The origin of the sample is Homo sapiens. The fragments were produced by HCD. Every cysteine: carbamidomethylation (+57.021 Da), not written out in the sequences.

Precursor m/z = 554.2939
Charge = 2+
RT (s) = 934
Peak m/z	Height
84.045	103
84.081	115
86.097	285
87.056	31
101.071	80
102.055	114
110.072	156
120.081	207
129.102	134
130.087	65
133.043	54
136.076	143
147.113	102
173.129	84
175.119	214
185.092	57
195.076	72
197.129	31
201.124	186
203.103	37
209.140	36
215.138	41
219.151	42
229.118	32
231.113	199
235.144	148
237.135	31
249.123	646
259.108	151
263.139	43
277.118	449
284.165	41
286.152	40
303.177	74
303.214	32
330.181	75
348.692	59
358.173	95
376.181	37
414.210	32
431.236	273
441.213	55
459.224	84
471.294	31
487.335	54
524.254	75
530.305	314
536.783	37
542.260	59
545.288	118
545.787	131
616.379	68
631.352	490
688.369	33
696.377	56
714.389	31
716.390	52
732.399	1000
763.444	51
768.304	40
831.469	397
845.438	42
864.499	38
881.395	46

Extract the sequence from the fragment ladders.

The precursor's neutral mass is 1106.573 Da, given m/z 554.2939 and charge 2+.

y ladder, read from the C-terminal end, beginning with water plus a proton (19.018):
y1 175.119: +156.101 = R
y2 303.177: +128.058 = Q
y3 431.236: +128.059 = Q
y4 530.305: +99.069 = V
y5 631.352: +101.047 = T
y6 732.399: +101.047 = T
y7 831.469: +99.070 = V
Gap between the last y ion and the whole peptide (MH+): 276.11 = a gap that fits E + F (order open)

Together the steps give [gap 276.11]VTTVQQR, with each open stretch written as its mass.

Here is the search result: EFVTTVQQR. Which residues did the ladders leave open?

276.11 Da is EF, whose residues add up to 276.111.
The peptide's calculated mass is 1106.572 Da.

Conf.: 99%
Peak labels:
84.045 → imm E-18
101.071 → imm Q
102.055 → a1
120.081 → imm F
173.129 → internal-VT-28
175.119 → y1
185.092 → internal-TT-18
201.124 → internal-VT
203.103 → internal-TT
249.123 → a2
259.108 → b2-18
277.118 → b2
286.152 → y2-17
303.177 → y2
358.173 → b3-18
414.210 → y3-17
431.236 → y3
459.224 → b4-18
530.305 → y4
545.288 → precursor-18(2+)
545.787 → precursor-18(2+)+i
631.352 → y5
714.389 → y6-18
732.399 → y6
831.469 → y7